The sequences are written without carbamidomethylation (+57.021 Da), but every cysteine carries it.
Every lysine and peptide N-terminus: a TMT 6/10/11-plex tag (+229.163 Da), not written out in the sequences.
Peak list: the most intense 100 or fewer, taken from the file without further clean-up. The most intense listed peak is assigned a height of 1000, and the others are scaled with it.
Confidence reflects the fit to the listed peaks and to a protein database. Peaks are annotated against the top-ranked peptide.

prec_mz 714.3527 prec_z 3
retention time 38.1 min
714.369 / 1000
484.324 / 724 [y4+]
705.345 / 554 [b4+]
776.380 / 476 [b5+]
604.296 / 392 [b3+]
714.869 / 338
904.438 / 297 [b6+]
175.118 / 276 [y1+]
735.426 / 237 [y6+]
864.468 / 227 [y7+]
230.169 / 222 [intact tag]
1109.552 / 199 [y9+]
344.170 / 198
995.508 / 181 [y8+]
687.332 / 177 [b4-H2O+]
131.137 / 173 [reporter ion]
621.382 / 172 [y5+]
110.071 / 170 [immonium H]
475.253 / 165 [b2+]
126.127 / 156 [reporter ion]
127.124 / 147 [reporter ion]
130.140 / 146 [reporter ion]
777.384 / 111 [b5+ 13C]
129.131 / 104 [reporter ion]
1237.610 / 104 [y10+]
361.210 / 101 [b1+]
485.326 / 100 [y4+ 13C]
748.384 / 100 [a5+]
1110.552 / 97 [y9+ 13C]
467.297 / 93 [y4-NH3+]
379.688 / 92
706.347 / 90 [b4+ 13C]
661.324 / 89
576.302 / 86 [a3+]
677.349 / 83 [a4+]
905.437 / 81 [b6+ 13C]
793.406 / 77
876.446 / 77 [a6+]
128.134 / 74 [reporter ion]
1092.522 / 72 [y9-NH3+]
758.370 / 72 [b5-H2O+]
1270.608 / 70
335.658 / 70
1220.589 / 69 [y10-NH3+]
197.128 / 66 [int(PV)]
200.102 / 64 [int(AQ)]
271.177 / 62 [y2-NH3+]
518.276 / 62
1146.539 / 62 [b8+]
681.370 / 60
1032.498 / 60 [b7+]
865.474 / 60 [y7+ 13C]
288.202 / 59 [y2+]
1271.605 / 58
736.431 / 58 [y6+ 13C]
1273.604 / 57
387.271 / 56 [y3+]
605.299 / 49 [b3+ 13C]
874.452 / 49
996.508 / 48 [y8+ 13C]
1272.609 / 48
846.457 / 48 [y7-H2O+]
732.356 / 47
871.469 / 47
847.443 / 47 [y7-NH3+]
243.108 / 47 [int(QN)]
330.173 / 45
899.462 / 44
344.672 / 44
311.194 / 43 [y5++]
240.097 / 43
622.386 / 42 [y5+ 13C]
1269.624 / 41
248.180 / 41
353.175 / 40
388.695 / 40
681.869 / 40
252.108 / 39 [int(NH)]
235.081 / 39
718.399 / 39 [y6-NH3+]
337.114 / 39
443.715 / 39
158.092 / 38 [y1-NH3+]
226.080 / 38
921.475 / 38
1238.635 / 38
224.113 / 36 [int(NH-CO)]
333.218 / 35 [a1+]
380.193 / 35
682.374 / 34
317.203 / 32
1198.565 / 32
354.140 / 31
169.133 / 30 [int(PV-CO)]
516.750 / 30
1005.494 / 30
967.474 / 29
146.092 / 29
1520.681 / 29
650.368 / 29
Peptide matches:
  MNETAQQNMENHPVIR, probability 99%
PTMs: only the fixed ones
Monoisotopic mass: 2140.0356 Da
Error: +0.3 ppm
Bonds covered: 15 of 15
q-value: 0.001
Peptide ends: one end was not made by the enzyme

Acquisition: The study's record names Homo sapiens and Mus musculus. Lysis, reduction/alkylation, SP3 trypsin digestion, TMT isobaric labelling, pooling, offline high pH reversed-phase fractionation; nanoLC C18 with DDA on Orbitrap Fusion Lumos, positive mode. Recorded for this sample: method: TMT isobaric labelling, high pH reversed-phase fractionation, nanoLC-MS/MS DDA; fraction: fraction 7. Enzymatic digestion was performed using trypsin. Fragmentation method: HCD.